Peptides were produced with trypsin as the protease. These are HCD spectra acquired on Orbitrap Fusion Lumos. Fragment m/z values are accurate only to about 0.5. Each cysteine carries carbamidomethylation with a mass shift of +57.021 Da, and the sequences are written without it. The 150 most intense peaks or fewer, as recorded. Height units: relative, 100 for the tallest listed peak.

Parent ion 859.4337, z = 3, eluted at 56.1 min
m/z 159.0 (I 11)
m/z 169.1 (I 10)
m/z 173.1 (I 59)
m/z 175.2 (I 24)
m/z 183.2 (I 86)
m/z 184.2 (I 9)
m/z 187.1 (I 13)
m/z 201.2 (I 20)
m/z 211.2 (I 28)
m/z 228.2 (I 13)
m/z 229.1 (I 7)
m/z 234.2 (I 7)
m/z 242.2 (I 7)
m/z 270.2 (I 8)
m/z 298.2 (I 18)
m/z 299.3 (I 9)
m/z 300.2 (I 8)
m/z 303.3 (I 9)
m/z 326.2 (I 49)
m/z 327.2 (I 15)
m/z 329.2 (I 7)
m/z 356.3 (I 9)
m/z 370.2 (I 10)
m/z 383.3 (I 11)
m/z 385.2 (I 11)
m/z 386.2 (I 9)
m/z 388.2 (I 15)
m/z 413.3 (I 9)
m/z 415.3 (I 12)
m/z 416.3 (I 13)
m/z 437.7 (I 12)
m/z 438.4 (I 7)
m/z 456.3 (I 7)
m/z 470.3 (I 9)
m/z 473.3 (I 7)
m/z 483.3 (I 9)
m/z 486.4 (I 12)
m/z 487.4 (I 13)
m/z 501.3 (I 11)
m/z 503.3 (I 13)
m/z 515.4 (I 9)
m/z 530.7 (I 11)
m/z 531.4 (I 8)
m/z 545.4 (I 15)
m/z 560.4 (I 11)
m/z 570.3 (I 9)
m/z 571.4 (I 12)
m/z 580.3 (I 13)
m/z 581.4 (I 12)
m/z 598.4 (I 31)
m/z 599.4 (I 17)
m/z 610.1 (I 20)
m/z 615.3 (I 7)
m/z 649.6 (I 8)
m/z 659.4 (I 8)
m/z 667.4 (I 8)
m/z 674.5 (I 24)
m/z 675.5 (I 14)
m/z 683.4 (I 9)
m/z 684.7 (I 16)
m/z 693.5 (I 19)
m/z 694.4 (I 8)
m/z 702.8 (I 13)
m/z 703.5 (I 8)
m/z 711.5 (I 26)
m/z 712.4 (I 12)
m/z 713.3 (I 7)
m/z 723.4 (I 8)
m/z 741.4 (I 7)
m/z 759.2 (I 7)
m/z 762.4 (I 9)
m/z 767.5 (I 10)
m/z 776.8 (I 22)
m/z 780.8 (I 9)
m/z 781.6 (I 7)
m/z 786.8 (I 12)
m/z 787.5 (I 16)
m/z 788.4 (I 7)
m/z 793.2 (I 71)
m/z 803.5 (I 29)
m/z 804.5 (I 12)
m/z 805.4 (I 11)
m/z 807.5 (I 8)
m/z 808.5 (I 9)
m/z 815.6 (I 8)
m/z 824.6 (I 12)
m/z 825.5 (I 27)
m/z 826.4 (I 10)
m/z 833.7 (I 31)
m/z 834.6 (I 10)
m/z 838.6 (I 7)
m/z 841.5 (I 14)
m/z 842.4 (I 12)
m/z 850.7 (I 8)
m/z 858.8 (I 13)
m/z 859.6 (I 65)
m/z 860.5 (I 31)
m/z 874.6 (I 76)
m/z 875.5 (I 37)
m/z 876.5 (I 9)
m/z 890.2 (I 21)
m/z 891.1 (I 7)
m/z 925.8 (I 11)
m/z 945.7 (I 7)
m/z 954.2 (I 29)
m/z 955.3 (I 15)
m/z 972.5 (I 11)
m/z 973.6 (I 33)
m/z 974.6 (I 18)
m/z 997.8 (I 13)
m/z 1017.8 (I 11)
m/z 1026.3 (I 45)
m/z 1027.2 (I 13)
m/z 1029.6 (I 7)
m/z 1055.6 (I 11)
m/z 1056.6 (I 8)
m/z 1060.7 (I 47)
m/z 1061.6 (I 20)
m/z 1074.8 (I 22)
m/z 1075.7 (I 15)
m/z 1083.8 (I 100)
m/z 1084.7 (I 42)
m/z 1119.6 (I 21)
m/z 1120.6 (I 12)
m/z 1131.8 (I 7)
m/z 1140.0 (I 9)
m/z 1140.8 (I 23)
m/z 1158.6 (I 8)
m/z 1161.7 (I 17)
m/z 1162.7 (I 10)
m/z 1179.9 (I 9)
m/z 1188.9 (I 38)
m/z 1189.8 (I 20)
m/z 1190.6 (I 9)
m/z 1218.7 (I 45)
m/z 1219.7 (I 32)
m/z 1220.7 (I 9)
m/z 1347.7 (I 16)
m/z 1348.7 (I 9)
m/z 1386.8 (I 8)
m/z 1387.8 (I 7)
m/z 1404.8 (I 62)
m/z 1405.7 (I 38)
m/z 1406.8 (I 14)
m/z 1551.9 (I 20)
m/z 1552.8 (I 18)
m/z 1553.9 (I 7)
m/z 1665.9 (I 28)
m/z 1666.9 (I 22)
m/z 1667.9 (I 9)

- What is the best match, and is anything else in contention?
  SLPIDGSGAINFGEGTSVAEEELKR - confident

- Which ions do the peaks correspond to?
  - y1, 175.2
- y2, 303.3
- y3, 416.3
- y4, 545.4
- y5, 674.5
- y6, 803.5
- y7, 874.6
- y8, 973.6
- y8++, 487.4
- y9, 1060.7
- y10, 1161.7
- y11, 1218.7
- y12, 1347.7
- y13, 1404.8
- y13++, 702.8
- y14, 1551.9
- y14++, 776.8
- y15, 1665.9
- y15++, 833.7
- y16++, 890.2
- y17++, 925.8
- y18++, 954.2
- y19++, 997.8
- y20++, 1026.3
- y21++, 1083.8
- y23++, 1188.9
- y23+++, 793.2
- b2, 201.2
- b3, 298.2
- b10++, 456.3
- b13++, 615.3
- b16++, 759.2
- b2-H2O, 183.2
- a2, 173.1
- y6 isotope, 804.5
- y7 isotope, 875.5
- y8 isotope, 974.6
- y9 isotope, 1061.6
- y10 isotope, 1162.7
- y11 isotope, 1219.7
- y12 isotope, 1348.7
- y13 isotope, 1405.7
- y14 isotope, 1552.8
- y15 isotope, 1666.9

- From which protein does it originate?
  Uncharacterized protein (Tb07.27E10.650, Q57ZF6), residues 225 to 249.

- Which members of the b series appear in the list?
  b2, b3, b10, b13 and b16.